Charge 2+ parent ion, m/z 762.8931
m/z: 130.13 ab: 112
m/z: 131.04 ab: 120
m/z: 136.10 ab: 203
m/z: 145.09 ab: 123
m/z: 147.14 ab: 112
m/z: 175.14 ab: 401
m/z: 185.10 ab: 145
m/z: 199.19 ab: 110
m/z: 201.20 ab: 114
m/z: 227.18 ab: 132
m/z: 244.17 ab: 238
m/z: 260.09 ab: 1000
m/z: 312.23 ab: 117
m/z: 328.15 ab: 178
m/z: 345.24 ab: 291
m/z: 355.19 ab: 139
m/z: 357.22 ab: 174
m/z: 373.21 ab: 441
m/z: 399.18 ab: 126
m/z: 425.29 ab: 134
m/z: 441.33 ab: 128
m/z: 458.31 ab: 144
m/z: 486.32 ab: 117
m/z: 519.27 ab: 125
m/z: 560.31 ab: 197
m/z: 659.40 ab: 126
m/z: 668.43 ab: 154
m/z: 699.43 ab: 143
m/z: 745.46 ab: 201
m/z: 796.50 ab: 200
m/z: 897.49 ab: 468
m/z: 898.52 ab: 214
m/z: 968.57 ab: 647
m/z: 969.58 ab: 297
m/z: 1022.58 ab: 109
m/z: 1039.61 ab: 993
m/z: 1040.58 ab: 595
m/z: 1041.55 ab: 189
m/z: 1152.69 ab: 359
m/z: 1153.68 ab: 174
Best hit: SGDLLAATQNELHR (high, 99%)
Mods: none
Elemental formula: C63H105N21O23
Precursor mass error: +1.6 ppm
Taxon: Trypanosoma brucei
Precursor neutral mass: 1523.772 Da
Order not fixed by the main ion series: S1-G2, N10-E11
Labelled peaks: 145.09 [b2]; 175.14 [y1]; 260.09 [b3]; 312.23 [y2]; 345.24 [a4]; 355.19 [b4-H2O]; 373.21 [b4]; 425.29 [y3]; 458.31 [a5]; 486.32 [b5]; 668.43 [y5]; 796.50 [y6]; 897.49 [y7]; 898.52 [y7+i]; 968.57 [y8]; 969.58 [y8+i]; 1022.58 [y9-NH3]; 1039.61 [y9]; 1040.58 [y9+i]; 1152.69 [y10]; 1153.68 [y10+i]

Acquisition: Sample: Trypanosoma brucei. Conditions of this sample: strain: procyclic form 29-13; material: mitochondrial extract; extract: streptavidin pulldown of biotinylated proteins; genotype: parental (no TurboID). Digestion: trypsin. Mass spectrometer Orbitrap Fusion Lumos, fragmentation HCD. Fragment tolerance: 0.5 m/z.